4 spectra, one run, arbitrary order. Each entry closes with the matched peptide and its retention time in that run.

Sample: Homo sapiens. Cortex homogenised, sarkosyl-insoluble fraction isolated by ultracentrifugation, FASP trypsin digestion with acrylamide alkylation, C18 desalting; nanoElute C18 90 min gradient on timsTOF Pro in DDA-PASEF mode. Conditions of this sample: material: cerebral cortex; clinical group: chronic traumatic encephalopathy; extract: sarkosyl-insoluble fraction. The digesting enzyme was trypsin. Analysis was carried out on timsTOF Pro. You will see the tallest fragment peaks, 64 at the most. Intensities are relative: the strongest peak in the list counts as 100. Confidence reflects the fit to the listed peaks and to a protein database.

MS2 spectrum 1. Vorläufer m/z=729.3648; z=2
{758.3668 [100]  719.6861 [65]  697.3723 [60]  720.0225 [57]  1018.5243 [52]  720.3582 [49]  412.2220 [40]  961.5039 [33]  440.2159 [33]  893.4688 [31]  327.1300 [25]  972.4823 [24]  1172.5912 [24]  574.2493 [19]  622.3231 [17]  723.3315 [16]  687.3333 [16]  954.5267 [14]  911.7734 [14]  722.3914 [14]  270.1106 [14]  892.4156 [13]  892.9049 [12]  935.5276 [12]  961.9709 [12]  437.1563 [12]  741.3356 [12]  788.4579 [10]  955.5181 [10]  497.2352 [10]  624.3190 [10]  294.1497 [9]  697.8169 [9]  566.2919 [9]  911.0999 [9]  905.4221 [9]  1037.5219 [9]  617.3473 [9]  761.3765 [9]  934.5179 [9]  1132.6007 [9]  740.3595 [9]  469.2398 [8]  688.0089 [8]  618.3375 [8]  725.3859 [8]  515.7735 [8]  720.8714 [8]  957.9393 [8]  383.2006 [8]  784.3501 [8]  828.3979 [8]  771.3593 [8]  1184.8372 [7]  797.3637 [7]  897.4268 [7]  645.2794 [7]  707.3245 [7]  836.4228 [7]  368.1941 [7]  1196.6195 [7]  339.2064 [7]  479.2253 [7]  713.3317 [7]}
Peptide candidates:
* PGDGIGPEISAAVM[Oxidation]K (prob. 99%)
Fragment matches: 294.1497 y2, 622.3231 y6, 961.5039 y9, 1018.5243 y10, 270.1106 b3, 327.1300 b4, 440.2159 b5, 497.2352 b6, 723.3315 b8, 836.4228 b9, 954.5267 y10-CH4SO, 479.2253 b6-H2O, 412.2220 a5, 469.2398 a6, 697.3723 precursor-CH4SO(2+), 720.3582 precursor-H2O(2+)
Retention time: 85.9 min

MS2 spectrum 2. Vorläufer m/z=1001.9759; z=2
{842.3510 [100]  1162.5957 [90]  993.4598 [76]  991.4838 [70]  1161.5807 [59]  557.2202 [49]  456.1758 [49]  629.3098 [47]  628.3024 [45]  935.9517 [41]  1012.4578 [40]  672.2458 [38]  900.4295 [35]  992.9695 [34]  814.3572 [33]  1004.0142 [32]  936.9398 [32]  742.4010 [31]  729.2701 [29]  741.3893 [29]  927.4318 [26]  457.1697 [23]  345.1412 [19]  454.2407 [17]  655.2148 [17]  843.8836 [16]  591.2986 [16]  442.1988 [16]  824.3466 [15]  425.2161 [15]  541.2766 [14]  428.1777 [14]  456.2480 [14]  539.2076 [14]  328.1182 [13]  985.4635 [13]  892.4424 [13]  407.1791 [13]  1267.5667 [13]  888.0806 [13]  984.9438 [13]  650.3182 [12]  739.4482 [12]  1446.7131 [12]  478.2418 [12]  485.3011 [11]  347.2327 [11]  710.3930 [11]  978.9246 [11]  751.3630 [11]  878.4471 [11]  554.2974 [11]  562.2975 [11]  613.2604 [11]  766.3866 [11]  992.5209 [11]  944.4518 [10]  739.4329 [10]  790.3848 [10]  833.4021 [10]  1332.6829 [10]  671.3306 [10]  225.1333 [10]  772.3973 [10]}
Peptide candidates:
* DPDQTDGLGLSYLSSHIAN (prob. 99%)
Fragment matches: 454.2407 y4, 541.2766 y5, 628.3024 y6, 741.3893 y7, 991.4838 y9, 1161.5807 y11, 1446.7131 y14, 944.4518 y18(2+), 328.1182 b3, 456.1758 b4, 557.2202 b5, 672.2458 b6, 729.2701 b7, 842.3510 b8, 1012.4578 b10, 843.8836 b16(2+), 900.4295 b17(2+), 935.9517 b18(2+), 539.2076 b5-H2O, 655.2148 b6-NH3, 824.3466 b8-H2O, 927.4318 b18-NH3(2+), 428.1777 a4, 814.3572 a8, 992.9695 precursor-H2O(2+), 993.4598 precursor-NH3(2+), 345.1412 DQT internal, 425.2161 LSSH internal
Retention time: 80.1 min

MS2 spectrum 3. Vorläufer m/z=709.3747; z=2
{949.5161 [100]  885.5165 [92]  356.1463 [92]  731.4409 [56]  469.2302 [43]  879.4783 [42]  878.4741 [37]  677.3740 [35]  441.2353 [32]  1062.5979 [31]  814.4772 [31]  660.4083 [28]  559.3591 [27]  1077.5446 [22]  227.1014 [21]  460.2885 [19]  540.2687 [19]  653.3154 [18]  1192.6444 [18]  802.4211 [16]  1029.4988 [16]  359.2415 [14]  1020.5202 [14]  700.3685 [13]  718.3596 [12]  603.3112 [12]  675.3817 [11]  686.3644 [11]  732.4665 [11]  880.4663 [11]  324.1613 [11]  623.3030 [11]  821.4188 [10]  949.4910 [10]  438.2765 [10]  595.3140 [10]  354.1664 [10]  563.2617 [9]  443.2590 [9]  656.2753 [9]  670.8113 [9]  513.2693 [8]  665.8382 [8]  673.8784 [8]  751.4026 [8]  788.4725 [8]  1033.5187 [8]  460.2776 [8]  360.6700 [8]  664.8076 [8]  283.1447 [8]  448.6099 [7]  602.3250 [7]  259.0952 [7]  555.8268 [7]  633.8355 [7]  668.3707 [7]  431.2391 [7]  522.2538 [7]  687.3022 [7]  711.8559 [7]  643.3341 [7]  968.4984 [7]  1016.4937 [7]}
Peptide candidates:
* PEEIAM[Oxidation]ATVTALR (prob. 99%)
Fragment matches: 359.2415 y3, 460.2885 y4, 559.3591 y5, 660.4083 y6, 731.4409 y7, 878.4741 y8, 949.5161 y9, 1062.5979 y10, 227.1014 b2, 356.1463 b3, 469.2302 b4, 540.2687 b5, 687.3022 b6, 443.2590 y4-NH3, 814.4772 y8-CH4SO, 885.5165 y9-CH4SO, 522.2538 b5-H2O, 623.3030 b6-CH4SO, 441.2353 a4, 677.3740 precursor-CH4SO(2+), 700.3685 precursor-H2O(2+), 259.0952 EE internal
Retention time: 82.1 min

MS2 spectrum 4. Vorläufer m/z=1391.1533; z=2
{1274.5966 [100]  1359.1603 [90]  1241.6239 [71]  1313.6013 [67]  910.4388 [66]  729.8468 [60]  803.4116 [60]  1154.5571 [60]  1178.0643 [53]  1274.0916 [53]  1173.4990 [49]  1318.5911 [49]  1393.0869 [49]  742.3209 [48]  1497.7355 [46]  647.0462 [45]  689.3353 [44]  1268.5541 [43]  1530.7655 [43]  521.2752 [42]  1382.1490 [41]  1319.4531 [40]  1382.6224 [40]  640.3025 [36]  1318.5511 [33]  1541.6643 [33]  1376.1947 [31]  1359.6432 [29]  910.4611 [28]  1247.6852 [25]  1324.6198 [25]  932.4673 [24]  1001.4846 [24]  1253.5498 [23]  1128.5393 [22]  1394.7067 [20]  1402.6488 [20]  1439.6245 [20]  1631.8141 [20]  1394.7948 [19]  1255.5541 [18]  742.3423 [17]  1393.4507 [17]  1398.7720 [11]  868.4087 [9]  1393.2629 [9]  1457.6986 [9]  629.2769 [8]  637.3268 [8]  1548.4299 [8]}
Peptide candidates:
* AYHEQLSVAEITN[Deamidated]AC[Propionamide]FEPANQM[Oxidation]VK (prob. 90%)
* AYHEQLSVAEITN[Deamidated]AC[Propionamide]FEP[Oxidation]ANQMVK (prob. 10%)
Fragment matches, taking the likeliest candidate: 521.2752 y4, 803.4116 y7, 932.4673 y8, 1253.5498 y10, 1324.6198 y11, 1439.6245 y12, 1274.0916 y22(2+), 629.2769 b5, 742.3423 b6, 1128.5393 b10, 1241.6239 b11, 1457.6986 b13, 1268.5541 b22(2+), 689.3353 y6-NH3, 910.4388 b8-H2O, 1359.1603 precursor-CH4SO(2+), 1382.1490 precursor-H2O(2+), 1382.6224 precursor-NH3(2+), 1274.5966 y22(2+) isotope
Retention time: 64.2 min